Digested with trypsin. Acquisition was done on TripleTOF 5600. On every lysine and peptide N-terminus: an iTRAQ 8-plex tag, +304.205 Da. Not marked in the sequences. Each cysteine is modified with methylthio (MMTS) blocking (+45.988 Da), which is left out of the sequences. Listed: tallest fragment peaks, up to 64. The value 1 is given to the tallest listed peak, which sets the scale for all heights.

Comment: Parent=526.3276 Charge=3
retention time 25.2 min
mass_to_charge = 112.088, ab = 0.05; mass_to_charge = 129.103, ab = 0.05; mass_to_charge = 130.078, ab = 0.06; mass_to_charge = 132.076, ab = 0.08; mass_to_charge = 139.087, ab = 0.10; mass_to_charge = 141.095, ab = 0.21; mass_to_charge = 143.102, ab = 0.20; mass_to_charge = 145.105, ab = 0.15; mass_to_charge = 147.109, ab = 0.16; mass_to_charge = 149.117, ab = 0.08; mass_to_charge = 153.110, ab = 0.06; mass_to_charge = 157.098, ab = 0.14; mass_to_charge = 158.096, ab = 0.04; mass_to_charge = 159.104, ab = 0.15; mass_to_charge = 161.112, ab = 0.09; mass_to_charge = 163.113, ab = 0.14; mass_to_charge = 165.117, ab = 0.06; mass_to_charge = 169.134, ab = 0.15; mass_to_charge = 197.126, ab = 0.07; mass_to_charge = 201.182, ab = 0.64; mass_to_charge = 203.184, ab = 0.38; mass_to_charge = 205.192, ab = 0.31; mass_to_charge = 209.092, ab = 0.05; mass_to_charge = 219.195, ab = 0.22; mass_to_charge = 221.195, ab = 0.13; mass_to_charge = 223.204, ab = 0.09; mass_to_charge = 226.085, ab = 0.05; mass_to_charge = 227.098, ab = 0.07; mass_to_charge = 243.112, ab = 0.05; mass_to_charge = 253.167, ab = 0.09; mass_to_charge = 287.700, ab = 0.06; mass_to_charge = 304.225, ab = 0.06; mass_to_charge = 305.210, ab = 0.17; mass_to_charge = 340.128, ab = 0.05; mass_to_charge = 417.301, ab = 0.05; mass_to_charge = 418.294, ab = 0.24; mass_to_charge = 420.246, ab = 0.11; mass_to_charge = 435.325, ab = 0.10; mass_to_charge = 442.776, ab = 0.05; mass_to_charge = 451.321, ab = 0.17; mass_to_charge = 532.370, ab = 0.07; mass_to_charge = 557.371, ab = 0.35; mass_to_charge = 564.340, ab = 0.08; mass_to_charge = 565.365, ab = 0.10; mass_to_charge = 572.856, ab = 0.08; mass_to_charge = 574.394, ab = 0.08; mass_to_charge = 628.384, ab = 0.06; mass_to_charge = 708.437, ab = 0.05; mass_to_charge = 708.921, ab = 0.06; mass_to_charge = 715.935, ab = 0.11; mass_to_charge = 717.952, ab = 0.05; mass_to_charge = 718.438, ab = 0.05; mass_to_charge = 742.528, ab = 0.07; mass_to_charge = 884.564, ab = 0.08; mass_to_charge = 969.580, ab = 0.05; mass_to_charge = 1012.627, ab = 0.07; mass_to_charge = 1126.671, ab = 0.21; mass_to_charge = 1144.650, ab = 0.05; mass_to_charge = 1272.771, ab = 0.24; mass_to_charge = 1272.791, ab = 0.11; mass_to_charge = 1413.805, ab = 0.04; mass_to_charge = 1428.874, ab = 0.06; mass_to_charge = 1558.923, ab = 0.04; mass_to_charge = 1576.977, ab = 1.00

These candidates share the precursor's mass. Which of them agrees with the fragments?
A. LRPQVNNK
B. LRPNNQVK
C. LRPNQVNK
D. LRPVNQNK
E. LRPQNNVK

(D)
Series b and y, matched ions: 7 for A, 5 for B, 7 for C, 9 for D and 5 for E.

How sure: 98%
Labelled peaks:
  451.321 y1
  565.365 y2
  418.294 b1
  574.394 b2
  287.700 b2++
  884.564 b5
  442.776 b5++
  1012.627 b6
  1126.671 b7
  557.371 b2-NH3
  1576.977 precursor
  112.088 imm(R-NH3)